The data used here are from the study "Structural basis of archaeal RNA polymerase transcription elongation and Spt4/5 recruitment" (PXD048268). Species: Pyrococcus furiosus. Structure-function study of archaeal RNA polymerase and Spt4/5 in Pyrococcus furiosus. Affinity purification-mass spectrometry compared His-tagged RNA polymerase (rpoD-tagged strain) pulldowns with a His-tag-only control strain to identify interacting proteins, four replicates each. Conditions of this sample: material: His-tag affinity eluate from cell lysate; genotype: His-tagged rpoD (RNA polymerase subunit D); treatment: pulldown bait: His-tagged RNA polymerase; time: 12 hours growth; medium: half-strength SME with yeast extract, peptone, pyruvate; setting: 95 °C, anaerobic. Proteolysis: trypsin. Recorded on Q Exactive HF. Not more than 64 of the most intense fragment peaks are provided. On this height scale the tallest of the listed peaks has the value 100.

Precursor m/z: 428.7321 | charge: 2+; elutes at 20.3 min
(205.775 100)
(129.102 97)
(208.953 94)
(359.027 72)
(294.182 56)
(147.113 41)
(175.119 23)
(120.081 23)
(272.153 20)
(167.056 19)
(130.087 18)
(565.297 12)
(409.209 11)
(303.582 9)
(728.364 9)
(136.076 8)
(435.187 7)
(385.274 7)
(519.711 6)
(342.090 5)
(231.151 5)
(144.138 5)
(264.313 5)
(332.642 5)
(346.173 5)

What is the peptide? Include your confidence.
1. KYGVDFK [confident, 99%]

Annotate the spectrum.
mz,ion
120.081,imm. F
129.102,y1-H2O
130.087,y1-NH3
136.076,imm. Y
147.113,y1
294.182,y2
409.209,y3
435.187,int(YGVD)
565.297,y5
728.364,y6

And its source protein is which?
NADH oxidase (PF1532, Q8U0Q3), residues 197 to 203.

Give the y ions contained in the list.
y1, y2, y3, y5 and y6.

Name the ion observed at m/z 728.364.
m/z 728.364 is assigned as y6, that is, the last 6 residues (YGVDFK), charge 1+.